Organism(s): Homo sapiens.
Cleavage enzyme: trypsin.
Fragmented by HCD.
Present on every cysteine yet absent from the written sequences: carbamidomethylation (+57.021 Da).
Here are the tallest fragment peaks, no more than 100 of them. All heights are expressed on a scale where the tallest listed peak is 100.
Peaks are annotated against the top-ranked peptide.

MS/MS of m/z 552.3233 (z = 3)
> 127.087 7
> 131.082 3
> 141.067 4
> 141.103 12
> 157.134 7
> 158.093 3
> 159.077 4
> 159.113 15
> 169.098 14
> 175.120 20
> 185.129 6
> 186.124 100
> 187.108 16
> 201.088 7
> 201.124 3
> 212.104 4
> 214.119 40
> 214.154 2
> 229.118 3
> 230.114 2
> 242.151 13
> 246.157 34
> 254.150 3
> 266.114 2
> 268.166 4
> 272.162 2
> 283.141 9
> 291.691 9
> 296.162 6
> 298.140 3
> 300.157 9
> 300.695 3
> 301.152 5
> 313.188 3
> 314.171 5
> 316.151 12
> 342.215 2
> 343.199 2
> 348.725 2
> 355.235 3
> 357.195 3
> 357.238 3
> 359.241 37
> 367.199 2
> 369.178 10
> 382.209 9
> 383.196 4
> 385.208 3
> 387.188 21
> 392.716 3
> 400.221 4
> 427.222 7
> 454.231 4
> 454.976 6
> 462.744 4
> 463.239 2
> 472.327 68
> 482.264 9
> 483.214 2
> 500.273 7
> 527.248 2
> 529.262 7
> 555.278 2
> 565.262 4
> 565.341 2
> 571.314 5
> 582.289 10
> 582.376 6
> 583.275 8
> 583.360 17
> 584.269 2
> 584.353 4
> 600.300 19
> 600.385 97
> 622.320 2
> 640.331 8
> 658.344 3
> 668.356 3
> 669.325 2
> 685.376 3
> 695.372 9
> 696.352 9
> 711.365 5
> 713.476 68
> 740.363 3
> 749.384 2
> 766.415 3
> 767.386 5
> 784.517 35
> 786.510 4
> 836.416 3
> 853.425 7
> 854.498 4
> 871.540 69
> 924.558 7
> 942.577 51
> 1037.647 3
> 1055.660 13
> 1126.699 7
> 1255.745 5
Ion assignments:
y(1): 175.120
y(2): 246.157
y(3): 359.241
y(4): 472.327
y(5): 600.385
y(5)++: 300.695
y(6): 713.476
y(6)++: 357.238
y(8): 871.540
y(9): 942.577
y(10): 1055.660
y(11): 1126.699
y(12): 1255.745
b(2): 214.119
b(3): 301.152
b(4): 400.221
b(5): 529.262
b(6): 600.300
y(1)-NH3: 158.093
y(3)-NH3: 342.215
y(5)-NH3: 583.360
y(6)-NH3++: 348.725
y(9)-H2O: 924.558
y(10)-H2O: 1037.647
b(3)-H2O: 283.141
b(4)-H2O: 382.209
b(4)-NH3: 383.196
b(6)-H2O: 582.289
b(6)-NH3: 583.275
b(7)-H2O: 695.372
b(7)-NH3: 696.352
b(8)-H2O: 766.415
a(2): 186.124
int. AS-CO: 131.082
int. AS-H2O: 141.067
int. AL-CO: 157.134
int. AS: 159.077
int. VS-CO: 159.113
int. VS-H2O: 169.098
int. AL: 185.129
int. VS: 187.108
int. EA: 201.088
int. VE-CO: 201.124
int. ASA-H2O: 212.104
int. LQ-CO: 214.154
int. VE: 229.118
int. ASA: 230.114
int. LQ: 242.151
int. LAS-H2O: 254.150
int. LAS: 272.162
int. EAL-H2O: 296.162
int. SVE-H2O: 298.140
int. VEA: 300.157
int. ALQ: 313.188
int. EAL: 314.171
int. SVE: 316.151
int. ALAS: 343.199
int. LQL: 355.235
int. EALA: 385.208
int. SVEA: 387.188
Assignment: NVSVEALASALQLLAR
Confidence in the match: 99%
Next best: nothing close
PTMs: none
Molecular formula: C72H127N21O23
Precursor mass error: +4.0 ppm
Share of listed intensity explained: 82%
Stretches of unproven order: N1-V2, S9-A10